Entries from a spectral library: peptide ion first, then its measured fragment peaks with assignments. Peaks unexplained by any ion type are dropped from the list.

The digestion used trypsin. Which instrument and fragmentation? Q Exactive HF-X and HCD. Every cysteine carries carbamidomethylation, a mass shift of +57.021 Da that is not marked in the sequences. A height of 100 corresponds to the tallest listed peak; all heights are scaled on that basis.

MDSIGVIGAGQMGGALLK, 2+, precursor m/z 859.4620
129.104:12 = y1-H2O
147.115:14 = y1
173.131:14 = internal SI-CO
201.126:9 = internal SI
247.078:20 = b2
258.149:8 = internal SIG
270.184:8 = internal IGV
316.101:24 = b3-H2O
334.111:27 = b3
357.218:11 = internal SIGV
373.179:9 = internal DSIG
429.184:8 = b4-H2O
504.217:10 = b5
558.368:15 = y6
603.288:15 = b6
689.415:11 = y7
874.493:31 = y9
945.534:20 = y10
1002.552:100 = y11
1115.637:72 = y12
1214.713:10 = y13
1271.730:38 = y14
Posterior probability: 99%